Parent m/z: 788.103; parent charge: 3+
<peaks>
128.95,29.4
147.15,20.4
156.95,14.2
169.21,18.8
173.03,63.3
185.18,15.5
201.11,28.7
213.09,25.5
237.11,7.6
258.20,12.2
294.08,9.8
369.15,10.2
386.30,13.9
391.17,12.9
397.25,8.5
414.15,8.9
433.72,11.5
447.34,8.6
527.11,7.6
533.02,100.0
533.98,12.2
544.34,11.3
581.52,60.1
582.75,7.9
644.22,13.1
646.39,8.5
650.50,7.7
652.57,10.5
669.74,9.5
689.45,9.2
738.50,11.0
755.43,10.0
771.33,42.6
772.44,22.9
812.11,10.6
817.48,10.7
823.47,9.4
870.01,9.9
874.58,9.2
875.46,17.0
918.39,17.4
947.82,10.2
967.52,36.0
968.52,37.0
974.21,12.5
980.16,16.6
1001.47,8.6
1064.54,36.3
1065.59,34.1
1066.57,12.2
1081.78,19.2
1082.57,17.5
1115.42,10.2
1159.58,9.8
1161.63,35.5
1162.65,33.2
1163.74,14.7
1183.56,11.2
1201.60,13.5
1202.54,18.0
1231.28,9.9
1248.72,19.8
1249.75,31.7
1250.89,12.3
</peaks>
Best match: SLGFSSKPNPVSPPPVPSILWR
Estimated probability: 90%
Other candidates: none
Mods: none | Backbone bonds with an ion: 9 of 21 | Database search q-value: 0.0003 | Neutral mass: 2361.287 Da
Fragment assignments:
771.33,y6
386.30,y6²⁺
967.52,y8
1064.54,y9
533.02,y9²⁺
1161.63,y10
581.52,y10²⁺
1248.72,y11
1081.78,y20²⁺
201.11,b2
258.20,b3
918.39,b9
1201.60,b12
1001.47,b20²⁺
1183.56,b12-H2O
173.03,a2
689.45,b14-H2O²⁺ or b7-H2O
772.44,y6+i

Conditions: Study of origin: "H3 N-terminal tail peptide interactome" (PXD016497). This sample is of Xenopus laevis origin. Experimental condition: material: egg extract; extract: biotinylated H3.3 N-terminal tail peptide pull-down, streptavidin beads. Proteolytic enzyme: trypsin. Spectra were acquired by HCD fragmentation; the instrument was Orbitrap Fusion. Low-resolution MS/MS; allow 0.5 m/z on fragment masses.